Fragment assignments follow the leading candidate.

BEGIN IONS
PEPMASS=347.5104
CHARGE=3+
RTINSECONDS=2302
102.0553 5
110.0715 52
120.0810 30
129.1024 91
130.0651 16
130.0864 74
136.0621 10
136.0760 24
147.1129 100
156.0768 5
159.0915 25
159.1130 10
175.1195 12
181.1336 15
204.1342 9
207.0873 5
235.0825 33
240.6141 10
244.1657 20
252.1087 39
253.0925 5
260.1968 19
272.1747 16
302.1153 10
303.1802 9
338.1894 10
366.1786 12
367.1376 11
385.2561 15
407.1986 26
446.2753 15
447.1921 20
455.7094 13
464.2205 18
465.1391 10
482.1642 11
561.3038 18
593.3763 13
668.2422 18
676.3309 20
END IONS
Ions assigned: 147.1129 is y1 | 260.1968 is y2 | 446.2753 is y3 | 561.3038 is y4 | 676.3309 is y5 | 407.1986 is y6++ | 464.2205 is y7++ | 240.6141 is b4++ | 129.1024 is y1-H2O | 130.0864 is y1-NH3 | 455.7094 is y7-NH3++ | 252.1087 is internal NH | 253.0925 is internal HN(+0.98) | 302.1153 is internal DW | 367.1376 is internal NHN(+0.98) | 482.1642 is internal NHN(+0.98)D | 110.0715 is imm(H) | 159.0915 is imm(W)
Plausible peptides:
#1 LNHN(+0.98)DWIK | strong
Modifications: deamidation on N4
Chemical formula: C47H69N13O14
Calculated mass: 1039.5087 Da
Error: +0.6 ppm
Share of listed intensity explained: 64%
Cleavages seen: 7 of 7
Source protein: V-type proton ATPase subunit C 1 (Atp6v1c1, Q9Z1G3)
Organism: Mus musculus
Neutral mass: 1039.509 Da

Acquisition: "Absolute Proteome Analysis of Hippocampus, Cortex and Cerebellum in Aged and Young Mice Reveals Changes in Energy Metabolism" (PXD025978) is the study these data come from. Organism: Mus musculus. Recorded for this sample: strain: C57BL/10J; extract: SDS lysate, MED FASP LysC and trypsin digest. Digestion: trypsin. The spectra come from Q Exactive HF, and fragmentation was by HCD.